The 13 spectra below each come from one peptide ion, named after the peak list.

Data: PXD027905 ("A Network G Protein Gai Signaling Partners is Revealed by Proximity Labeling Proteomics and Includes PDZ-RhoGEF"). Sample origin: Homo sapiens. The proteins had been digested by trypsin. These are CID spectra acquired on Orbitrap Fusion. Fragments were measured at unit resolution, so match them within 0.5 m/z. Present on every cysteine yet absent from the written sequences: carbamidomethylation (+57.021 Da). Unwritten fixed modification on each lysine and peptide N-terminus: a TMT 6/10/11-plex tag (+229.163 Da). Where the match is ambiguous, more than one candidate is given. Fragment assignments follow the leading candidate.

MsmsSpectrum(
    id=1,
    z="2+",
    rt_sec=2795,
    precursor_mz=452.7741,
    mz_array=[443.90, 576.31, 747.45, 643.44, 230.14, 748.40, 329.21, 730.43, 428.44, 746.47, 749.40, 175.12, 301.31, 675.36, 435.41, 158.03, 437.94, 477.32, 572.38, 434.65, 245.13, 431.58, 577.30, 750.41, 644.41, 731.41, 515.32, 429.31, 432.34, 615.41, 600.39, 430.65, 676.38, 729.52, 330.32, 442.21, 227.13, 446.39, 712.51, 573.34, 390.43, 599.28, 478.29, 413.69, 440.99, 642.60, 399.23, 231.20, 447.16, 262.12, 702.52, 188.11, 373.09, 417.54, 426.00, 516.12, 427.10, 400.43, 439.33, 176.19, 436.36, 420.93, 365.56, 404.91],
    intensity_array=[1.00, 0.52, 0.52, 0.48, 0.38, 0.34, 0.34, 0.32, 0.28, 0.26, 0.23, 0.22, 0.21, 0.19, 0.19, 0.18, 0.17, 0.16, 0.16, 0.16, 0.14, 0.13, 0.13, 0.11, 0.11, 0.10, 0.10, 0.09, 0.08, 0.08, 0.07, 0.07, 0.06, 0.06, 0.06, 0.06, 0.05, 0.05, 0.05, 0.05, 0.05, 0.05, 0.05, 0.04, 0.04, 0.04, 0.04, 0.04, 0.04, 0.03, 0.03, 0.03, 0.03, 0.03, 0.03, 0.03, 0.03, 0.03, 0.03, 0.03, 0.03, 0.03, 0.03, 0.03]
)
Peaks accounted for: 175.12: y1; 262.12: y2; 477.32: y5; 576.31: y6; 329.21: b1; 428.44: b2; 515.32: b3; 572.38: b4; 643.44: b5; 730.43: b6; 158.03: y1-17; 245.13: y2-17; 712.51: b6-18; 301.31: a1; 615.41: a5; 443.90: prec-18^2; 429.31: b2 M+1; 478.29: y5 M+1; 516.12: b3 M+1; 573.34: b4 M+1; 577.30: y6 M+1; 644.41: b5 M+1; 731.41: b6 M+1
Candidate sequences:
  VVSGASR (confident, 99%)

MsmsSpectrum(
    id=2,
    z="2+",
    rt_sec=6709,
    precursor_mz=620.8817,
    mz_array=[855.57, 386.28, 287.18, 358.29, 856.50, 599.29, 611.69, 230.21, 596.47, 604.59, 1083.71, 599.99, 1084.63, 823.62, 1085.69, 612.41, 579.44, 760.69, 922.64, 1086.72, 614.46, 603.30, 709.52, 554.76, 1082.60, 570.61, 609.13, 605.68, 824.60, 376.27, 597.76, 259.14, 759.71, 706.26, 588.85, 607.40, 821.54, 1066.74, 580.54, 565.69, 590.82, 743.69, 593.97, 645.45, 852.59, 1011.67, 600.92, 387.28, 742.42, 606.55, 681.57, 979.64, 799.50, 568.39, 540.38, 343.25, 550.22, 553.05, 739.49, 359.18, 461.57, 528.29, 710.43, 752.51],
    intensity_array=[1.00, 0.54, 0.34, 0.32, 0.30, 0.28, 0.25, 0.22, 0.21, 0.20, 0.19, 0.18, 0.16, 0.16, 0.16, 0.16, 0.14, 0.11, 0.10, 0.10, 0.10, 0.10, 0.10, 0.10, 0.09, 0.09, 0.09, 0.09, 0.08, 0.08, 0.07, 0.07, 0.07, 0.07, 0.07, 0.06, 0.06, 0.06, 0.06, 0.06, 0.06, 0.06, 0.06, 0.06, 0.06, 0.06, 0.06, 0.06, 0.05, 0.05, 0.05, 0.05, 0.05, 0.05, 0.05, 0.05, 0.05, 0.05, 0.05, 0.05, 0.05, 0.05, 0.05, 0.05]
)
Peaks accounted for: 645.45: y6; 855.57: y8; 287.18: b1; 386.28: b2; 596.47: b4; 709.52: b5; 823.62: b6; 922.64: b7; 979.64: b8; 1066.74: b9; 579.44: b4-17; 358.29: a2; 568.39: a4; 681.57: a5; 387.28: b2 M+1; 580.54: b4-17 M+1; 710.43: b5 M+1; 824.60: b6 M+1; 856.50: y8 M+1
Candidate sequences:
  GVPLLNVGSR (confident, 99%)

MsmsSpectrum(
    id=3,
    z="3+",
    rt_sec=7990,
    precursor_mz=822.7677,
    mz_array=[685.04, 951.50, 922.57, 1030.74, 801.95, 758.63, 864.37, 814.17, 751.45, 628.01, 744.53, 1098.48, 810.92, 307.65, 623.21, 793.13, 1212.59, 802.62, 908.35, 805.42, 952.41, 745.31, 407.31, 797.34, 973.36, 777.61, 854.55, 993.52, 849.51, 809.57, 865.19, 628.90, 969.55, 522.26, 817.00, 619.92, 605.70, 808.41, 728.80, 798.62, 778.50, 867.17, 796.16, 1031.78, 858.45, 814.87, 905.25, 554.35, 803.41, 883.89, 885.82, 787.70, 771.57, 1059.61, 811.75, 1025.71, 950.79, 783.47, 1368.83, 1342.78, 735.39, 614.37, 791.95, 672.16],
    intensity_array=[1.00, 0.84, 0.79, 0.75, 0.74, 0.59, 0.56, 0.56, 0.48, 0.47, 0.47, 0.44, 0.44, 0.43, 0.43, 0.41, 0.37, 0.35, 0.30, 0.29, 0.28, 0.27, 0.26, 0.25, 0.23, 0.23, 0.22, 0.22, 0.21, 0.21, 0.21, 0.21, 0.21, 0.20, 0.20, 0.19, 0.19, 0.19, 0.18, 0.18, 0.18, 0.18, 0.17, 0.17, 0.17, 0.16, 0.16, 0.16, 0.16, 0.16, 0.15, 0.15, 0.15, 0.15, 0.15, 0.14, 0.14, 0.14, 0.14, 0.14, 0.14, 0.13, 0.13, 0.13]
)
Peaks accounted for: 407.31: y3; 522.26: y4; 623.21: y5; 751.45: y6; 864.37: y7; 951.50: y8; 1098.48: y9; 1212.59: y10; 883.89: y15^2; 614.37: b3; 307.65: b3^2; 628.01: b9^2; 1368.83: b10; 685.04: b10^2; 758.63: b11^2; 801.95: b12^2; 858.45: b13^2; 922.57: b14^2; 973.36: b15^2; 1030.74: b16^2; 793.13: b12-18^2; 849.51: b13-18^2; 817.00: prec-18^3; 865.19: y7 M+1; 952.41: y8 M+1
Candidate sequences:
  RIDSLPLTENFSLQTDMTR (confident, 99%)

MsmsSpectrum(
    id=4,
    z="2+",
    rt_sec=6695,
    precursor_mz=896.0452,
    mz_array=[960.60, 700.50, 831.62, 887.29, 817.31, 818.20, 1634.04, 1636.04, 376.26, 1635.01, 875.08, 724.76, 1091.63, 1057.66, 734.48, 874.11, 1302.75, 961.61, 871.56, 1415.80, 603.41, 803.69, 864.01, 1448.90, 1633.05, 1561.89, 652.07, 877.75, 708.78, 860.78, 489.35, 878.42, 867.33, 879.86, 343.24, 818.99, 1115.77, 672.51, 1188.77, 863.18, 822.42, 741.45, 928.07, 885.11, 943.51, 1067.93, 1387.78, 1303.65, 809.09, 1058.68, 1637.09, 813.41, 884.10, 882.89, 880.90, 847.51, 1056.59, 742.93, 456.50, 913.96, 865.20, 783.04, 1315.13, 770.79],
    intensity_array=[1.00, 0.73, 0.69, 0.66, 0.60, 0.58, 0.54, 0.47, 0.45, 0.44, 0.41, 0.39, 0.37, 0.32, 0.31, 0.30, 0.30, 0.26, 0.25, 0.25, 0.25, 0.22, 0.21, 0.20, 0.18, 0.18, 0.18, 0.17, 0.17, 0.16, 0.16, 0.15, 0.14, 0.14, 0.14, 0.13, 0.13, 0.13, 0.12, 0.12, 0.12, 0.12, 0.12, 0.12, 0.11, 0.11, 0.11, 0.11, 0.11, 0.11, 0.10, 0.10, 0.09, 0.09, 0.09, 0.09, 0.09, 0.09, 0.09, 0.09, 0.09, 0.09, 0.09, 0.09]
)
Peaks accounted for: 376.26: y1; 489.35: y2; 603.41: y3; 734.48: y4; 960.60: y6; 1091.63: y7; 1448.90: y8; 724.76: y8^2; 343.24: b1; 700.50: b2; 831.62: b3; 1057.66: b5; 1188.77: b6; 1302.75: b7; 652.07: b7^2; 1415.80: b8; 943.51: y6-17; 672.51: a2; 803.69: a3; 887.29: prec-18^2; 961.61: y6 M+1; 1058.68: b5 M+1; 1303.65: b7 M+1
Candidate sequences:
  LKMPEMNIK (confident, 99%)

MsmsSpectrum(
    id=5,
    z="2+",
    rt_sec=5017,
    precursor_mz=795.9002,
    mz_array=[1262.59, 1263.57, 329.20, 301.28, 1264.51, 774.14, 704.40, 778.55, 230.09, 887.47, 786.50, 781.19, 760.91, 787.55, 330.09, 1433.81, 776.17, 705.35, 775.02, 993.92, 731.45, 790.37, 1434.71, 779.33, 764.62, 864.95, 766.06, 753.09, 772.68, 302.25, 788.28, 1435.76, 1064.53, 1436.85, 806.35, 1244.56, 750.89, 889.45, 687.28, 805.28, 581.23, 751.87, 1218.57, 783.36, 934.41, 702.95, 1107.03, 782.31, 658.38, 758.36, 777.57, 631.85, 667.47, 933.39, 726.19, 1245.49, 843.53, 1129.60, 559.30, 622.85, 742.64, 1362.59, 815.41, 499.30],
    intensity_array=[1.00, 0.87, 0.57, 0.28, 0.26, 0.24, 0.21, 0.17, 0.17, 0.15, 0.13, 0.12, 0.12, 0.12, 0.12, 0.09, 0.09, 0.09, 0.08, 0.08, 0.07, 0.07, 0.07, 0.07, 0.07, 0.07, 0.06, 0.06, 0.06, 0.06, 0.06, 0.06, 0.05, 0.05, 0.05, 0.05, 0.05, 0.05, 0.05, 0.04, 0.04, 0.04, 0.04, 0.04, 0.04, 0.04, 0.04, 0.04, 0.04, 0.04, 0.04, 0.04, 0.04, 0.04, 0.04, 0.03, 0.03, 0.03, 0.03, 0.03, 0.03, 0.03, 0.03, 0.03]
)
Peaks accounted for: 704.40: y7; 933.39: y9; 1064.53: y10; 1262.59: y12; 631.85: y12^2; 329.20: b1; 658.38: b4; 786.50: b5; 887.47: b6; 687.28: y7-17; 788.28: y8-17; 1244.56: y12-18; 301.28: a1; 499.30: a3; 705.35: y7 M+1; 1263.57: y12 M+1
Candidate sequences:
  VPTMQTPGSCGAR (fairly confident, 90%)

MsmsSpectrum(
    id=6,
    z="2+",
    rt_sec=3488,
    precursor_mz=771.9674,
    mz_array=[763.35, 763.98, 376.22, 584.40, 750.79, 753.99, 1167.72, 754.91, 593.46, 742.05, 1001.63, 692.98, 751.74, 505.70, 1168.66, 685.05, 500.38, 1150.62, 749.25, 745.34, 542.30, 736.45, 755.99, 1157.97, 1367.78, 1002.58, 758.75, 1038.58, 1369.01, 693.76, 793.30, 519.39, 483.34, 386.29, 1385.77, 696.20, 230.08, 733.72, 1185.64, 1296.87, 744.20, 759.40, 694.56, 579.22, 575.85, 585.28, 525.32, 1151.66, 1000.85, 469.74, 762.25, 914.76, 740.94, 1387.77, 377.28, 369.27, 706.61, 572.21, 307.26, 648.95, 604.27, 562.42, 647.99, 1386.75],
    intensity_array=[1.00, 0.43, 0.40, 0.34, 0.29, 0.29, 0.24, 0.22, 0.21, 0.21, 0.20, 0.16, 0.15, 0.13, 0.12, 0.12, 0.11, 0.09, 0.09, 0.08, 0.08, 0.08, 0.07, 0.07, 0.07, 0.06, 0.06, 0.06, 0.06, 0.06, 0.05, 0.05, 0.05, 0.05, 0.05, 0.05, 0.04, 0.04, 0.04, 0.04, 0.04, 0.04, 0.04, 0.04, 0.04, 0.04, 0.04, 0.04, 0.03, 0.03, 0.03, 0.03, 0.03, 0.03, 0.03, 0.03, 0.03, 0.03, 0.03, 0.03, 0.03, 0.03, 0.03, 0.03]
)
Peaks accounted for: 376.22: y1; 604.27: y3; 1001.63: y7; 386.29: b1; 542.30: b2; 1038.58: b7; 1167.72: b8; 584.40: b8^2; 525.32: b2-17; 736.45: b5-17; 1150.62: b8-17; 763.35: prec-18^2; 377.28: y1 M+1; 1002.58: y7 M+1; 1151.66: b8-17 M+1; 1168.66: b8 M+1
Candidate sequences:
  RRPGGWVEK (confident, 99%)

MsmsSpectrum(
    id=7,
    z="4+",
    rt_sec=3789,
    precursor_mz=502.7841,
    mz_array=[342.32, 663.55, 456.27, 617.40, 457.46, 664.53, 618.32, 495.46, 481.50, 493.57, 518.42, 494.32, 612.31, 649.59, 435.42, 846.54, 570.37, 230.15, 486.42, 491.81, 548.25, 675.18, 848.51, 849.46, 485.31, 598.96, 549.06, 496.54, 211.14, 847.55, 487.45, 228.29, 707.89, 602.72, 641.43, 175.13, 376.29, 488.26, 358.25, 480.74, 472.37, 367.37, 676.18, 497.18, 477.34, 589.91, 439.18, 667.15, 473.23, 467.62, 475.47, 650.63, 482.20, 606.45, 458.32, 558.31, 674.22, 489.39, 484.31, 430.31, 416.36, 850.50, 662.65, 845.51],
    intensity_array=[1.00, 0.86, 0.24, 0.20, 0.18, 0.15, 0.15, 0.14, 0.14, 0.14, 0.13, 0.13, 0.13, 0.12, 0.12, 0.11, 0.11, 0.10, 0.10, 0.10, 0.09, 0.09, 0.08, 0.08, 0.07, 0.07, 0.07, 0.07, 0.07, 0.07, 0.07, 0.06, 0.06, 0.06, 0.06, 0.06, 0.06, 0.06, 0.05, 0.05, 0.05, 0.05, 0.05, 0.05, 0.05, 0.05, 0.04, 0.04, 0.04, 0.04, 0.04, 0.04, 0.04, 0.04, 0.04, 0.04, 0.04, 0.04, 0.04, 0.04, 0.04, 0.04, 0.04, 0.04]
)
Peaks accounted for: 175.13: y1; 456.27: y4; 612.31: y5; 570.37: y10^2; 846.54: y15^2; 416.36: b2; 435.42: b6^2; 548.25: b8^2; 598.96: b9^2; 663.55: b10^2; 518.42: b12^3; 485.31: b3-18
Candidate sequences:
  SVSPLRPETEARPPSR (confident, 99%)

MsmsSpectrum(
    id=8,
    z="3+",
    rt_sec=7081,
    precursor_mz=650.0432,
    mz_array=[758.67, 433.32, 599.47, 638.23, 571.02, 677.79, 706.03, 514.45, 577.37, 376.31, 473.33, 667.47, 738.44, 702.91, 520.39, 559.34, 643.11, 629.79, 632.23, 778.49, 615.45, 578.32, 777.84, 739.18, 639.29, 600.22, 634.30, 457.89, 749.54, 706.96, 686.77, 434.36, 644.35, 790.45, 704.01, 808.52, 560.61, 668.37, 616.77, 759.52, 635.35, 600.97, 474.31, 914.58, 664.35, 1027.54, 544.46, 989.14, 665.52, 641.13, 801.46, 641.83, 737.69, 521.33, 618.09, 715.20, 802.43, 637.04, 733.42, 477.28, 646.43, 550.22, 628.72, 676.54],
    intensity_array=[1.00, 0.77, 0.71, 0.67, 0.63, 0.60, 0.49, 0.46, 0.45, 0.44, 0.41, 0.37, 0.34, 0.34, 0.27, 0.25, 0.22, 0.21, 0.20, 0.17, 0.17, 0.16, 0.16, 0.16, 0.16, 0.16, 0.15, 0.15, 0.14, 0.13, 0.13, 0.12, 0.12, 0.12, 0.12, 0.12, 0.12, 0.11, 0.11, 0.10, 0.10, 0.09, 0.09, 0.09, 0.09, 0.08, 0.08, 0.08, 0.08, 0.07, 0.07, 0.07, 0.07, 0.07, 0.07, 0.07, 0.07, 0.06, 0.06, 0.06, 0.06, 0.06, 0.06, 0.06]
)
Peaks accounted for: 376.31: y1; 433.32: y2; 520.39: y3; 577.37: y4; 664.35: y5; 808.52: y7; 738.44: y13^2; 473.33: b2; 801.46: b5; 914.58: b6; 1027.54: b7; 514.45: b7^2; 571.02: b8^2; 599.47: b9^2; 643.11: b10^2; 758.67: b13^2; 559.34: y4-18; 646.43: y5-18; 733.42: y6-18; 790.45: y7-18; 706.03: b12-18^2; 749.54: b13-18^2; 434.36: y2 M+1; 474.31: b2 M+1; 521.33: y3 M+1; 578.32: y4 M+1
Candidate sequences:
  QDQSIILLGSSGSGK (confident, 99%)

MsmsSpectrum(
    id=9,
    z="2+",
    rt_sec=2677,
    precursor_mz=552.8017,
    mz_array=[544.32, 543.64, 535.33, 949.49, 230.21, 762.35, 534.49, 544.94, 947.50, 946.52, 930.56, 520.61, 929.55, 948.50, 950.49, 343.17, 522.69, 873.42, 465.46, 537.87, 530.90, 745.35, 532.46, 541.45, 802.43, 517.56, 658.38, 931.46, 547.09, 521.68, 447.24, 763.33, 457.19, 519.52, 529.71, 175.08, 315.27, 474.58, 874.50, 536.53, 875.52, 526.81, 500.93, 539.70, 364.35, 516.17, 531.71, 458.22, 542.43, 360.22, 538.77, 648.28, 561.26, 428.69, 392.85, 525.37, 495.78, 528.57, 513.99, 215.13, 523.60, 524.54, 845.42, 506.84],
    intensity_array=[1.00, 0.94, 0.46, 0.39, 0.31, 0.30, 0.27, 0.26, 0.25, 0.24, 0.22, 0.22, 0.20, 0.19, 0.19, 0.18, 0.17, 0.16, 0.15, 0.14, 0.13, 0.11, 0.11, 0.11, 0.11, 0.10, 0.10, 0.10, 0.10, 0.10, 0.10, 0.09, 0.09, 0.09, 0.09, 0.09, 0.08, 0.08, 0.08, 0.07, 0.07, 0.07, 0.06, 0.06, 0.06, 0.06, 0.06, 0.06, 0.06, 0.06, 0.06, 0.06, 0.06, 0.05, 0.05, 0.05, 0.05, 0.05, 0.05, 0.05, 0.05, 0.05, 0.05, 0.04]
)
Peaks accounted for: 175.08: y1; 360.22: y4; 447.24: y5; 561.26: y6; 648.28: y7; 762.35: y8; 457.19: b2; 658.38: b4; 745.35: b5; 802.43: b6; 873.42: b7; 930.56: b8; 315.27: a1; 845.42: a7; 343.17: b1 or y4-17; 543.64: prec-18^2; 763.33: y8 M+1; 874.50: b7 M+1; 931.46: b8 M+1
Candidate sequences:
  LNSNSGAGR (confident, 99%)

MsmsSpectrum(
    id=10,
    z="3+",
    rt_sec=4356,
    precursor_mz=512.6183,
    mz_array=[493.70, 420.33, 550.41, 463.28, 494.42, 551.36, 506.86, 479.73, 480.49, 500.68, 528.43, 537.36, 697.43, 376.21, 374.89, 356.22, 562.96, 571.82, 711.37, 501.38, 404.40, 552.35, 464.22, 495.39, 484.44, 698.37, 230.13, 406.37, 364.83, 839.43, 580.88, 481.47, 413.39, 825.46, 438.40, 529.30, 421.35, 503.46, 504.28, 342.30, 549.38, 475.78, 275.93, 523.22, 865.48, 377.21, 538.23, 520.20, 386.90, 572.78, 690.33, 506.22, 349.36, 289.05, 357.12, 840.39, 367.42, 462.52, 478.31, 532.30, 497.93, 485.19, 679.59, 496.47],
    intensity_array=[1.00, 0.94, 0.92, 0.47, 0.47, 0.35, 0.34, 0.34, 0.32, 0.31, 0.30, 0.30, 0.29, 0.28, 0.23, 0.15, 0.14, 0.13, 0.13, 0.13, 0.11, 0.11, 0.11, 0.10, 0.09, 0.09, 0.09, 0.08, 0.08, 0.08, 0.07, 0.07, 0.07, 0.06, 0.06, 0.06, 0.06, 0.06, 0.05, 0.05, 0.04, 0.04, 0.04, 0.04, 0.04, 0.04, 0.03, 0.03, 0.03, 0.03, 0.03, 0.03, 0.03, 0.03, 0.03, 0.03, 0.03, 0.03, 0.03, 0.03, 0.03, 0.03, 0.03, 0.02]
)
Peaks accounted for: 376.21: y1; 463.28: y2; 550.41: y3; 697.43: y4; 349.36: y4^2; 825.46: y5; 413.39: y5^2; 438.40: b2; 711.37: b4; 356.22: b4^2; 839.43: b5; 420.33: b5^2; 537.36: b7^2; 580.88: b8^2; 532.30: y3-18; 404.40: y5-18^2; 484.44: y6-18^2; 528.43: b7-18^2; 571.82: b8-18^2; 493.70: b6^2 or y6^2; 506.86: prec-18^3; 377.21: y1 M+1; 464.22: y2 M+1; 698.37: y4 M+1; 840.39: b5 M+1
Candidate sequences:
  HALCQFSSK (confident, 99%)

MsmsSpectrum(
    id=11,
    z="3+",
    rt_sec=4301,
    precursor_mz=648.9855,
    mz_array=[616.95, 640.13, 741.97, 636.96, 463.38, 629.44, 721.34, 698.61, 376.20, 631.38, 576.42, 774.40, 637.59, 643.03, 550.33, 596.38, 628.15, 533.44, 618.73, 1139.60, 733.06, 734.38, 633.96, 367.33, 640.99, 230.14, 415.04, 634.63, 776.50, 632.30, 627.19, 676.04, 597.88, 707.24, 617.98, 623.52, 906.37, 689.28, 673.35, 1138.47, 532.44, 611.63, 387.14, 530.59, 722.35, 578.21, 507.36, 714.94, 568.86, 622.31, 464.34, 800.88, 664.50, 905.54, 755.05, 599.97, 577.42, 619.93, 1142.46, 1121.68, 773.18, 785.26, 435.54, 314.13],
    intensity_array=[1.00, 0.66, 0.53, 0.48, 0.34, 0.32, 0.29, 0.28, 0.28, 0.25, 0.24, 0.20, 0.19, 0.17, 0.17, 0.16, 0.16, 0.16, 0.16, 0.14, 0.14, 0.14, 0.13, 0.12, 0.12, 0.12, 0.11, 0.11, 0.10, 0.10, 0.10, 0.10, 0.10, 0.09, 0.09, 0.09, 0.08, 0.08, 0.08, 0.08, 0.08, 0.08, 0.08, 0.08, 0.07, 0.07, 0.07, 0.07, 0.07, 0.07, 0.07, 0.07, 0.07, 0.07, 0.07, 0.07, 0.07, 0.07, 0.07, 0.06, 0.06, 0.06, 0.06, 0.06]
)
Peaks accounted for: 376.20: y1; 463.38: y2; 550.33: y3; 664.50: y4; 774.40: b5; 905.54: b6; 533.44: b7^2; 597.88: b8^2; 698.61: b10^2; 741.97: b11^2; 785.26: b12^2; 734.38: y5-17; 689.28: b10-18^2; 733.06: b11-18^2; 776.50: b12-18^2; 643.03: prec-18^3; 464.34: y2 M+1
Candidate sequences:
  VSETQMCESNSSK (confident, 99%)

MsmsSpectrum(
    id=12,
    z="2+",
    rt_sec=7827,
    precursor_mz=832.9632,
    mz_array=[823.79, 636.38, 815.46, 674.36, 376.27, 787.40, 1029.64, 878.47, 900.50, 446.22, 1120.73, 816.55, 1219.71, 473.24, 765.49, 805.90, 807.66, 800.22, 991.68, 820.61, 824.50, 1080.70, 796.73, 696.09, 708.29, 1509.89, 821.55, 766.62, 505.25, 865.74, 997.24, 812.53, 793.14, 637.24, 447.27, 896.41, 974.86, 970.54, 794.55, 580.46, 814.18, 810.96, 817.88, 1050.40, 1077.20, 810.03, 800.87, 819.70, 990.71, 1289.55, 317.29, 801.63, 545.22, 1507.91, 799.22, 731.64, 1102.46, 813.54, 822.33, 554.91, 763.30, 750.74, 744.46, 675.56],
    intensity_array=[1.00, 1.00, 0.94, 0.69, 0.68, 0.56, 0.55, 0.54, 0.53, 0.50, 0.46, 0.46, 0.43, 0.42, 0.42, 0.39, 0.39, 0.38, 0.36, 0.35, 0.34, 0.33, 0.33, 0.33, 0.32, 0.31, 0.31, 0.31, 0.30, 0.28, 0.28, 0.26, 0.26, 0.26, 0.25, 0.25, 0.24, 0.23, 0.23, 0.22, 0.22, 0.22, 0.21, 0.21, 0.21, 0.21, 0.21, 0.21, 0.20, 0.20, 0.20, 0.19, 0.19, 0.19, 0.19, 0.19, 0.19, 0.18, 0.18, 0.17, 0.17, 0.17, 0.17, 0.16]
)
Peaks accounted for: 376.27: y1; 505.25: y2; 636.38: y3; 765.49: y4; 878.47: y5; 991.68: y6; 1120.73: y7; 1219.71: y8; 317.29: b1; 446.22: b2; 545.22: b3; 674.36: b4; 787.40: b5; 900.50: b6; 1029.64: b7; 1289.55: b9; 823.79: prec-18^2; 637.24: y3 M+1; 675.56: b4 M+1
Candidate sequences:
  SEVELLEMEK (confident, 99%)

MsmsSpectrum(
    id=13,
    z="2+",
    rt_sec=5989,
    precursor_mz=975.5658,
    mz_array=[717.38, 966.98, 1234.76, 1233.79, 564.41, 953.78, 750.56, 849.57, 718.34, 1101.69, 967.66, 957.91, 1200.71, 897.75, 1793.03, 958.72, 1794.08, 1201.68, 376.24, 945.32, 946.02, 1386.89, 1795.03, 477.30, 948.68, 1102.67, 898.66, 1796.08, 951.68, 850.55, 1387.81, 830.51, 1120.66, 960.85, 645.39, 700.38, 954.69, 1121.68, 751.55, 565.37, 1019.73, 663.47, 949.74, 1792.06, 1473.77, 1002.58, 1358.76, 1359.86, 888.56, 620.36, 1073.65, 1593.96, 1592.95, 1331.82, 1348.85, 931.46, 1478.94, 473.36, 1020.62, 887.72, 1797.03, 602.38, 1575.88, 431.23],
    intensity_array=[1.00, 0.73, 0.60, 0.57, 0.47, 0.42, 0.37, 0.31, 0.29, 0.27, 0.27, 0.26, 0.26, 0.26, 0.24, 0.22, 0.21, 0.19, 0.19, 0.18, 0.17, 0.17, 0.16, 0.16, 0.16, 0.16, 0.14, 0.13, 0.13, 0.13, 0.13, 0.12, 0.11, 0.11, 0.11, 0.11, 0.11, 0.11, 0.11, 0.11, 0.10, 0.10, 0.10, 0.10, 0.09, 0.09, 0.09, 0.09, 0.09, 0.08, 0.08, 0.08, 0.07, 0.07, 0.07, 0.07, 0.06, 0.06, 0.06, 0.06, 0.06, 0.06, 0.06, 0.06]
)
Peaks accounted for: 376.24: y1; 477.30: y2; 564.41: y3; 663.47: y4; 750.56: y5; 849.57: y6; 948.68: y7; 1019.73: y8; 1120.66: y9; 1233.79: y10; 1348.85: y11; 473.36: b2; 602.38: b3; 717.38: b4; 830.51: b5; 931.46: b6; 1002.58: b7; 1101.69: b8; 1200.71: b9; 1386.89: b11; 1473.77: b12; 645.39: y4-18; 1331.82: y11-17; 700.38: b4-17; 1073.65: a8; 966.98: prec-18^2; 565.37: y3 M+1; 718.34: b4 M+1; 751.55: y5 M+1; 850.55: y6 M+1; 949.74: y7 M+1; 1020.62: y8 M+1; 1201.68: b9 M+1; 1387.81: b11 M+1
Candidate sequences:
  SREDLTAVVSVSTK (confident, 99%)